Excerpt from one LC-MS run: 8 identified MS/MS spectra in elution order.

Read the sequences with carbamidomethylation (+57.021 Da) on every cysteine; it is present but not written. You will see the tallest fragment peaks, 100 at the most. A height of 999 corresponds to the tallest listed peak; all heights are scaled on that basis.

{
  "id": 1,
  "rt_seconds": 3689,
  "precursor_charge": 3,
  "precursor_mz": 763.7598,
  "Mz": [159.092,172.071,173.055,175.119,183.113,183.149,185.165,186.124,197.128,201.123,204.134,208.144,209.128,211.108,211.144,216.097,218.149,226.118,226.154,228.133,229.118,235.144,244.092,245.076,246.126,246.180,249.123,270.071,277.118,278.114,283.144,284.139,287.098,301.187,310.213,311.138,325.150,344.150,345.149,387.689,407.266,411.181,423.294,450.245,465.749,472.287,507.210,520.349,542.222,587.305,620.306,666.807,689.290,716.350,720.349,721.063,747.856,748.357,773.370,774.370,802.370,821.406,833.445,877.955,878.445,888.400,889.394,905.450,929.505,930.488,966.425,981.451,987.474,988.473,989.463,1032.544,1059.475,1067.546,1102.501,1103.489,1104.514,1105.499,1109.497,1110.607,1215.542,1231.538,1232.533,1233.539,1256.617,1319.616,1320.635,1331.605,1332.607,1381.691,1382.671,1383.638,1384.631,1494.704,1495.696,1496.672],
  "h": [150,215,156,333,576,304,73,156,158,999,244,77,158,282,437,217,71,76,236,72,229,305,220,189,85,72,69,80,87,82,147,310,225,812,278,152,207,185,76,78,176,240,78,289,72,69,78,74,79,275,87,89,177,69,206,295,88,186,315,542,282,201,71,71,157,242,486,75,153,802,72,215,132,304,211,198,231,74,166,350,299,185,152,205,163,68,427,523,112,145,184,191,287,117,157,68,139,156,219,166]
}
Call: KPPLVIFLAQDHPIGTTENAK (prob. 0.90)
Precursor neutral mass: 2288.258 Da | Stretches of unproven order: P3-V5, F7-L8, A9-D11, G15-N19, A20-K21
Marked peaks: 201.123 is y2-NH3, 208.144 is b2-H2O, 209.128 is b2-NH3, 218.149 is y2, 226.154 is b2, 465.749 is y9++, 720.349 is y7, 721.063 is y20+++, 821.406 is y15++, 833.445 is y8, 877.955 is y16++, 930.488 is y9, 1032.544 is y19++, 1067.546 is y10, 1381.691 is y13

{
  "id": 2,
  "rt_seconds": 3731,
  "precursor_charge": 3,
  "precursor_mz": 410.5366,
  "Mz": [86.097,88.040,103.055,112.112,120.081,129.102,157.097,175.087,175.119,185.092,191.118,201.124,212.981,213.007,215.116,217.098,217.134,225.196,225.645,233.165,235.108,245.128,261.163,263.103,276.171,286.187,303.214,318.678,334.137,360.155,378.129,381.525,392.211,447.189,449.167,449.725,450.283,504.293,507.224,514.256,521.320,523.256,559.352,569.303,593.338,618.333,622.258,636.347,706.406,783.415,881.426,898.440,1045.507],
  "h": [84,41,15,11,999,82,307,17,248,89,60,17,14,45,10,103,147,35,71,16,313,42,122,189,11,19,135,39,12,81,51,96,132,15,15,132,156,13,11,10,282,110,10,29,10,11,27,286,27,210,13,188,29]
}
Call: SPFDFDAFKR (prob. 0.99)
Precursor neutral mass: 1228.588 Da | Stretches of unproven order: none
Marked peaks: 88.040 is imm D, 120.081 is imm F, 157.097 is a2, 175.119 is y1, 185.092 is b2, 217.134 is y3-NH3++, 225.645 is y3++, 235.108 is internal-FD-CO, 245.128 is internal-PF, 261.163 is y4++, 263.103 is internal-FD, 276.171 is internal-FK, 286.187 is y2-NH3, 303.214 is y2, 318.678 is y5++, 334.137 is internal-FDA, 360.155 is internal-PFD, 378.129 is internal-DFD, 381.525 is y9+++, 392.211 is y6++, 447.189 is b4, 449.167 is internal-DFDA, 449.725 is y7++, 450.283 is y3, 504.293 is y4-NH3, 507.224 is internal-PFDF, 514.256 is y8-H2O++, 521.320 is y4, 523.256 is y8++, 618.333 is y5-H2O, 636.347 is y5, 783.415 is y6, 898.440 is y7, 1045.507 is y8

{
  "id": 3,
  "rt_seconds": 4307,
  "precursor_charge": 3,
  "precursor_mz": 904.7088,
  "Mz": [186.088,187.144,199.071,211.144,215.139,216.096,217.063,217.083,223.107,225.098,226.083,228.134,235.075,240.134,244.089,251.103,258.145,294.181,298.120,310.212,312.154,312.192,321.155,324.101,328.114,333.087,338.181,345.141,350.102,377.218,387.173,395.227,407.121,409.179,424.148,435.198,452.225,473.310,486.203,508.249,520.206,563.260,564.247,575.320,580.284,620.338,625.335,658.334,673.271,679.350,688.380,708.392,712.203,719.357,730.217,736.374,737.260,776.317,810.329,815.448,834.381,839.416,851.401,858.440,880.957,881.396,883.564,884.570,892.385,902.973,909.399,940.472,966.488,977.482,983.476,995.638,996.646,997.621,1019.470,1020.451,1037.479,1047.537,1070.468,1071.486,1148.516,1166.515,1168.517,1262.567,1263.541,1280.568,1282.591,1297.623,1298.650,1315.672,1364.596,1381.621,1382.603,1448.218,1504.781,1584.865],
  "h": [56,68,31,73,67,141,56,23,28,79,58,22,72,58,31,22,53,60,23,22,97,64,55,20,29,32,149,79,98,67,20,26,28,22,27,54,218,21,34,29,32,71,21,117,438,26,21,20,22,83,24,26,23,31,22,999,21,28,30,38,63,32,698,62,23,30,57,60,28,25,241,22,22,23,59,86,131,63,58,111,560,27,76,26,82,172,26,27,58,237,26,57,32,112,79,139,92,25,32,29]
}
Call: GISM[Oxidation]DGCYSTGWTNEWDGVQNYR (prob. 0.99)
Precursor neutral mass: 2711.105 Da | Stretches of unproven order: G1-S3, M4-D5, G6-C7, Y8-W12, Y22-R23
Marked peaks: 216.096 is internal-TN, 217.063 is internal-SM[Oxidation]-H2O, 223.107 is internal-YS-CO, 228.134 is internal-VQ, 235.075 is internal-SM[Oxidation], 240.134 is b3-H2O, 251.103 is internal-YS, 258.145 is b3, 321.155 is y2-NH3, 324.101 is internal-CY, 333.087 is internal-DGC, 338.181 is y2, 345.141 is internal-TNE, 350.102 is internal-SM[Oxidation]D, 387.173 is b4-H2O, 407.121 is internal-SM[Oxidation]DG, 435.198 is y3-NH3, 452.225 is y3, 520.206 is b5, 563.260 is y4-NH3, 580.284 is y4, 679.350 is y5, 736.374 is y6, 737.260 is b7, 834.381 is y7-NH3, 851.401 is y7, 1019.470 is y8-H2O, 1020.451 is y8-NH3, 1037.479 is y8, 1148.516 is y9-H2O, 1166.515 is y9, 1262.567 is y10-H2O, 1263.541 is y10-NH3, 1280.568 is y10, 1364.596 is y11-NH3, 1381.621 is y11

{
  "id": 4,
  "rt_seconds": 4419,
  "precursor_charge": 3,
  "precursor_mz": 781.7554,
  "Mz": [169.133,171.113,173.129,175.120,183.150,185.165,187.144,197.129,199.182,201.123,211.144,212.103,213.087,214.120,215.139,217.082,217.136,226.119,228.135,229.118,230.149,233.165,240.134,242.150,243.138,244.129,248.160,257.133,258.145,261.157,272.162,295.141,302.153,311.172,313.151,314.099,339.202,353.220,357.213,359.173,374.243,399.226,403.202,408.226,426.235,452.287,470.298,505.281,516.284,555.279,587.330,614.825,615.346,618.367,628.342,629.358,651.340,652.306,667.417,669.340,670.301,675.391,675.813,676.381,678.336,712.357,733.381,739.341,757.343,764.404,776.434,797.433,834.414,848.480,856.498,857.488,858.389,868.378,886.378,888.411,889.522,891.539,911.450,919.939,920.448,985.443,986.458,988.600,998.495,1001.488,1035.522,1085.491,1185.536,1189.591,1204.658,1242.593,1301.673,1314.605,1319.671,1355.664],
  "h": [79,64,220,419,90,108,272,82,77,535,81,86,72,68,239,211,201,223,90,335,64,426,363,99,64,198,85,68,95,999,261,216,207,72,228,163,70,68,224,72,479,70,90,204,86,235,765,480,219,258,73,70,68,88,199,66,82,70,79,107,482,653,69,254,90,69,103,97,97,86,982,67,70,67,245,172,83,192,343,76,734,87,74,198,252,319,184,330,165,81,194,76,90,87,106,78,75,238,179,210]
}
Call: VEKIPGGTIEDSEVLTGIMINK (prob. 0.99)
Precursor neutral mass: 2342.244 Da | Stretches of unproven order: V1-E2, P5-E10, S12-E13, N21-K22
Marked peaks: 171.113 is internal-GI, 183.150 is internal-IP-CO, 187.144 is internal-TI-CO, 197.129 is internal-TI-H2O, 201.123 is a2, 211.144 is internal-IP, 212.103 is internal-PGG, 215.139 is internal-TI, 217.082 is internal-SE, 228.135 is internal-IN, 229.118 is b2, 230.149 is internal-EK-CO, 240.134 is internal-EK-H2O, 244.129 is y2-NH3, 258.145 is internal-EK, 261.157 is y2, 272.162 is internal-GTI, 302.153 is internal-GIM, 313.151 is internal-PGGT, 339.202 is b3-H2O, 357.213 is b3, 359.173 is internal-MIN, 374.243 is y3, 403.202 is internal-TGIM, 426.235 is internal-PGGTI, 452.287 is b4-H2O, 470.298 is b4, 505.281 is y4, 555.279 is internal-PGGTIE, 618.367 is y5, 651.340 is y12-H2O++, 669.340 is b13-H2O++, 675.391 is y6, 678.336 is b13++, 776.434 is y7, 889.522 is y8, 988.600 is y9, 1204.658 is y11, 1301.673 is y12-H2O, 1319.671 is y12, 1355.664 is b13

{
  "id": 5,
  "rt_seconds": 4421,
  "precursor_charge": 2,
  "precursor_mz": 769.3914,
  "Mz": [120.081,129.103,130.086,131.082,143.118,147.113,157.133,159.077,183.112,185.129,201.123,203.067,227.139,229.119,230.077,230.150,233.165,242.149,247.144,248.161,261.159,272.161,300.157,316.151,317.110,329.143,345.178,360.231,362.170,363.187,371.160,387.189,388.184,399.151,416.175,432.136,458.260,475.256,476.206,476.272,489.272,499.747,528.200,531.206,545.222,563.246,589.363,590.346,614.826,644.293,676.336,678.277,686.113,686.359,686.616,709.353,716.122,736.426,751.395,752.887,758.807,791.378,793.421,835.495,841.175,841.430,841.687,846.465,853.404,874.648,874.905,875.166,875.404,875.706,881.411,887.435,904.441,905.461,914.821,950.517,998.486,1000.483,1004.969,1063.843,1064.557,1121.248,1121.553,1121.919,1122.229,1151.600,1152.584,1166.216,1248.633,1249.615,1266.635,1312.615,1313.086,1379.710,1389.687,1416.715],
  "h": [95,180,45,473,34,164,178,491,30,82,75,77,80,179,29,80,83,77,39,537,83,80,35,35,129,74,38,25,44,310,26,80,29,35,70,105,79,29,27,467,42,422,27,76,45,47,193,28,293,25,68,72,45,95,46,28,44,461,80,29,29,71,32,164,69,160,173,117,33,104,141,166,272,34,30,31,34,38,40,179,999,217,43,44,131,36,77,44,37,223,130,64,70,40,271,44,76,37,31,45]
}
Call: SALDSNDVFILDTK (prob. 0.99)
Precursor neutral mass: 1536.768 Da | Stretches of unproven order: S1-A2
Marked peaks: 120.081 is imm F, 129.103 is y1-H2O, 130.086 is y1-NH3, 131.082 is a2, 147.113 is y1, 157.133 is internal-AL-CO, 159.077 is b2, 185.129 is internal-AL, 201.123 is internal-LD-CO, 203.067 is internal-DS, 229.119 is internal-LD, 230.077 is internal-ND, 230.150 is y2-H2O, 233.165 is internal-FI-CO, 247.144 is internal-VF, 248.161 is y2, 261.159 is internal-FI, 272.161 is b3, 300.157 is internal-ALD, 316.151 is internal-LDS, 317.110 is internal-DSN, 345.178 is y3-H2O, 360.231 is internal-VFI, 362.170 is internal-DVF, 363.187 is y3, 387.189 is b4, 432.136 is internal-DSND, 458.260 is y4-H2O, 475.256 is internal-DVFI, 476.272 is y4, 489.272 is internal-FILD, 589.363 is y5, 736.426 is y6, 835.495 is y7, 950.517 is y8, 1064.557 is y9, 1151.600 is y10, 1266.635 is y11, 1379.710 is y12

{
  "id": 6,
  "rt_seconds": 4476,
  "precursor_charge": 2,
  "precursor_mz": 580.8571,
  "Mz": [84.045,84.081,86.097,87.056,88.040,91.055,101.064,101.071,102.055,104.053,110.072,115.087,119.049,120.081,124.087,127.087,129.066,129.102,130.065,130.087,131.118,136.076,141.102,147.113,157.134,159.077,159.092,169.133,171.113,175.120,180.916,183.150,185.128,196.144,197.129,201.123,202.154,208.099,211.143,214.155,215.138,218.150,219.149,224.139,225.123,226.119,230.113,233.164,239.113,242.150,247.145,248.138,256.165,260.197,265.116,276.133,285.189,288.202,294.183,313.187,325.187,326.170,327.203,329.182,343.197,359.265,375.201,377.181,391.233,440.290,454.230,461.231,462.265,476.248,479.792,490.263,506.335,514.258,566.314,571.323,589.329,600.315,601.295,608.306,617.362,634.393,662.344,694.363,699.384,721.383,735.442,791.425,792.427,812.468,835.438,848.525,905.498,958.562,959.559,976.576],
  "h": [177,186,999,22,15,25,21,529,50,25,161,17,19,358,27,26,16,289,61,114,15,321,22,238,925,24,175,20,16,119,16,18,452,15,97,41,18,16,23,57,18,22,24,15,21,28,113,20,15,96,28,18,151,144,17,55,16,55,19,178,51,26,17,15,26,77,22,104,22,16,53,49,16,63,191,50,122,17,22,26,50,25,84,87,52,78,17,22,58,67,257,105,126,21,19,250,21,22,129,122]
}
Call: ALQLTQFVLK (prob. 0.99)
Precursor neutral mass: 1159.700 Da | Stretches of unproven order: A1-L2
Marked peaks: 84.045 is imm Q-NH3, 84.081 is imm K-NH3, 86.097 is imm L/I, 101.071 is imm Q, 120.081 is imm F, 129.102 is y1-H2O, 130.087 is y1-NH3, 147.113 is y1, 157.134 is a2, 185.128 is b2, 197.129 is internal-LT-H2O, 214.155 is internal-LQ-CO, 215.138 is internal-LT, 219.149 is internal-FV-CO, 230.113 is internal-TQ, 242.150 is internal-LQ, 247.145 is internal-FV, 248.138 is internal-QF-CO, 260.197 is y2, 276.133 is internal-QF, 285.189 is a3, 313.187 is b3, 325.187 is internal-QLT-H2O, 343.197 is internal-QLT, 359.265 is y3, 375.201 is internal-QFV, 377.181 is internal-TQF, 476.248 is internal-TQFV, 479.792 is y8-H2O++, 490.263 is internal-LTQF, 506.335 is y4, 617.362 is y5-NH3, 634.393 is y5, 735.442 is y6, 848.525 is y7, 959.559 is y8-NH3, 976.576 is y8
Apparently also in the isolation window: ALALAIFGGEAK (2+, m/z 580.84): 218.150 is y2, 256.165 is b3, 440.290 is b5, 608.306 is y6, 721.383 is y7, 792.427 is y8

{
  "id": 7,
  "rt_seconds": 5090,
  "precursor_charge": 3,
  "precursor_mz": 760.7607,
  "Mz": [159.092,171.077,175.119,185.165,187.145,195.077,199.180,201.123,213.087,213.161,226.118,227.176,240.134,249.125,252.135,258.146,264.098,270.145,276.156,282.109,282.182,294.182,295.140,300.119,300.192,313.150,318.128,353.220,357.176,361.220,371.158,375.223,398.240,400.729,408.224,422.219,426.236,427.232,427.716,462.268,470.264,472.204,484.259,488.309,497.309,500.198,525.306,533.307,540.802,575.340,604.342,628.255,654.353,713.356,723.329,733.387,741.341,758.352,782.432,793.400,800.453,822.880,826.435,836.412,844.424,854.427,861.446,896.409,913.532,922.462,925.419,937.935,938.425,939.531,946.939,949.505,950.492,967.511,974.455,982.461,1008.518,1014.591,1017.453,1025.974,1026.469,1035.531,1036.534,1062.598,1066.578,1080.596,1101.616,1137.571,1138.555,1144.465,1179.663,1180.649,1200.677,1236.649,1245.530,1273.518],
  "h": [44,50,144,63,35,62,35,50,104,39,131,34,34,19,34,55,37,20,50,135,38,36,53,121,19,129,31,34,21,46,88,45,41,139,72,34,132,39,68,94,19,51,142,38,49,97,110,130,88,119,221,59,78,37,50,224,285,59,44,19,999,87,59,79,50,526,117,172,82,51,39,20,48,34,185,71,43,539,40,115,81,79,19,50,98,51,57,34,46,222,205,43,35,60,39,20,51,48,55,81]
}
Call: IPTDADQLLLVSTIPQSLVEK (prob. 0.99)
Precursor neutral mass: 2279.260 Da | Stretches of unproven order: I1-Q7, P15-Q16, E20-K21
Marked peaks: 185.165 is internal-LV-CO, 199.180 is internal-LL-CO, 201.123 is internal-SL, 213.161 is internal-LV, 226.118 is internal-PQ, 227.176 is internal-LL, 258.146 is y2-H2O, 276.156 is y2, 282.182 is internal-LVS-H2O, 294.182 is b3-H2O, 295.140 is internal-PQS-H2O, 300.192 is internal-LVS, 313.150 is internal-PQS, 357.176 is internal-DQL, 375.223 is y3, 400.729 is y7++, 426.236 is internal-IPQS, 470.264 is internal-DQLL, 488.309 is y4, 500.198 is internal-PTDAD, 525.306 is internal-PQSLV, 575.340 is y5, 628.255 is internal-PTDADQ, 723.329 is b7-H2O, 741.341 is b7, 800.453 is y7, 826.435 is a8, 836.412 is b8-H2O, 854.427 is b8, 913.532 is y8, 949.505 is b9-H2O, 950.492 is b9-NH3, 967.511 is b9, 1014.591 is y9, 1080.596 is b10, 1101.616 is y10, 1179.663 is b11, 1200.677 is y11

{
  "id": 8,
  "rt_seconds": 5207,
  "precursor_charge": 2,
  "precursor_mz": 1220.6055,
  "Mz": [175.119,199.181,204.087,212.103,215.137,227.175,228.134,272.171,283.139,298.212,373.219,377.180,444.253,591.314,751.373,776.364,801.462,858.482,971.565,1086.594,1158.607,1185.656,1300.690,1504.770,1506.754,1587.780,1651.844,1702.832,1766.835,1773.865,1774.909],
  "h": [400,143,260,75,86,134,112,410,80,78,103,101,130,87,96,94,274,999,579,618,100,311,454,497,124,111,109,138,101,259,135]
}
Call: IIATGFADM[Oxidation]GFDVDIGPLFATPR (prob. 0.90)
Precursor neutral mass: 2439.196 Da | Stretches of unproven order: T4-A7, D8-M9, G10-F11, P17-F19
Marked peaks: 175.119 is y1, 199.181 is a2, 227.175 is b2, 272.171 is y2, 298.212 is b3, 373.219 is y3, 377.180 is internal-ATGF, 444.253 is y4, 801.462 is y7, 858.482 is y8, 971.565 is y9, 1086.594 is y10, 1185.656 is y11, 1300.690 is y12, 1504.770 is y14, 1702.832 is y16-CH4SO, 1766.835 is y16

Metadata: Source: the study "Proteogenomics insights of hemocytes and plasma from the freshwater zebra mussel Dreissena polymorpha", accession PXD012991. The sample is from Dreissena polymorpha. Proteins were subjected to digestion with trypsin. The instrument used was Q Exactive.